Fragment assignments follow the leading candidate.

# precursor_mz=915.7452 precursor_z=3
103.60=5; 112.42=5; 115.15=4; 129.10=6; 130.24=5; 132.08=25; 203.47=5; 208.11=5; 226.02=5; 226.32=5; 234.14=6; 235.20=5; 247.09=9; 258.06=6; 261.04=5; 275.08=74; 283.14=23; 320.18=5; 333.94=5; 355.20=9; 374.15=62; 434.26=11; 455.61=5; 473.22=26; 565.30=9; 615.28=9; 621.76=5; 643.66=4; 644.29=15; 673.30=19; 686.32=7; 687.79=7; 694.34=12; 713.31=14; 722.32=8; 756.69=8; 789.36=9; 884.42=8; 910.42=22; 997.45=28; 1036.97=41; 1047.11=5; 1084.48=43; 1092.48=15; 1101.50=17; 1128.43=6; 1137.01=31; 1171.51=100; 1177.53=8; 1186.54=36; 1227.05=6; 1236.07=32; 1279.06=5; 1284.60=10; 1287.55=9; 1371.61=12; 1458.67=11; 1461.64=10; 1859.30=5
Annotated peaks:
m/z 234.14: y2 +SK
m/z 434.26: y4 +SL
m/z 565.30: y5 +M
m/z 694.34: y6 +E
m/z 910.42: y8 +SE
m/z 997.45: y9 +S
m/z 1084.48: y10 +S
m/z 1171.51: y11 +S
m/z 1284.60: y12 +I
m/z 1371.61: y13 +S
m/z 686.32: y13^2+
m/z 1458.67: y14 +S
m/z 1036.97: y19^2+
m/z 1101.50: y20^2+ +E
m/z 1137.01: y21^2+ +A
m/z 1186.54: y22^2+ +V
m/z 1236.07: y23^2+ +V
m/z 275.08: b2 +NC(+57.02)
m/z 374.15: b3 +V
m/z 473.22: b4 +V
m/z 673.30: b6 +AE
m/z 1287.55: b11
m/z 644.29: b11^2+
m/z 687.79: b12^2+ +S
m/z 1461.64: b13 +S
m/z 129.10: y1-H2O
m/z 1092.48: y20-H2O^2+
m/z 1177.53: y22-H2O^2+
m/z 258.06: b2-NH3
m/z 722.32: b13-H2O^2+
m/z 247.09: a2
m/z 355.20: internal-PEK
m/z 615.28: internal-PEKME
Ranked matches:
1) NC(+57.02)VVAEPEKMESSISSSSEEMSLSK, probability 0.99
Modified residues: carbamidomethylation on C2
Monoisotopic mass: 2744.2191 Da
Precursor error: -1.9 ppm
Matched intensity: 80%
Bond coverage: 16 of 24
Protein's organism: Homo sapiens
Measured neutral mass: 2744.214 Da
Residues whose order the peaks leave open: N1-C2, P7-E11, S18-E19, S22-L23, S24-K25

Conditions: Organism: Homo sapiens. Fragmentation method: HCD.